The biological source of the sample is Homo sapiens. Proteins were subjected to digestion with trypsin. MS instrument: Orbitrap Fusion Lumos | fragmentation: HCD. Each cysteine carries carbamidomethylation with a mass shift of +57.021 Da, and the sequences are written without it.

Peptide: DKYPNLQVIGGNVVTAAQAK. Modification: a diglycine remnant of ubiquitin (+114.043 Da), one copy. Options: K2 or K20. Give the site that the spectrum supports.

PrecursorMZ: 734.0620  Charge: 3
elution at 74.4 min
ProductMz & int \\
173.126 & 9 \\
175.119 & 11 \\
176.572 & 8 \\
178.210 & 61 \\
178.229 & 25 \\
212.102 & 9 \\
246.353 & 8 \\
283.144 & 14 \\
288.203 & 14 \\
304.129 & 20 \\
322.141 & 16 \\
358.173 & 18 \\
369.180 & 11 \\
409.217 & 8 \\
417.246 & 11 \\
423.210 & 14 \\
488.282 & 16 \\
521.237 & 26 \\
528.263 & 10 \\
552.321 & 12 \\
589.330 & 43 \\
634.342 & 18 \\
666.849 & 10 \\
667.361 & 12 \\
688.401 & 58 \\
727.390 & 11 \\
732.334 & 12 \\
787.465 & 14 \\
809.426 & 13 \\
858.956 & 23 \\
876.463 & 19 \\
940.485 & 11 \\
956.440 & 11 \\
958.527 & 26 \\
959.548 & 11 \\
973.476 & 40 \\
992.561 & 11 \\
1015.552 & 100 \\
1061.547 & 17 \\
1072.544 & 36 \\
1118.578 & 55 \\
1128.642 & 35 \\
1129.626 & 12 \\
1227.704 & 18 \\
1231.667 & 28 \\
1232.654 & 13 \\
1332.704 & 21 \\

The position is K2, as in DK(+114.04)YPNLQVIGGNVVTAAQAK. The evidence from y(6)+ at 589.330, y(7)+ at 688.401 and b(7)+ at 973.476 fits K2 and not K20.

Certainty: very high, 99%
Interpreted peaks:
* 212.102 = int(PN)
* 358.173 = b(2)+
* 417.246 = y(4)+
* 423.210 = b(6)++
* 488.282 = y(5)+
* 521.237 = b(3)+
* 528.263 = b(8)-NH3++
* 589.330 = y(6)+
* 688.401 = y(7)+
* 732.334 = b(5)+
* 787.465 = y(8)+
* 956.440 = b(7)-NH3+
* 958.527 = y(10)+
* 973.476 = b(7)+
* 1015.552 = y(11)+
* 1072.544 = b(8)+
* 1128.642 = y(12)+
* 1227.704 = y(13)+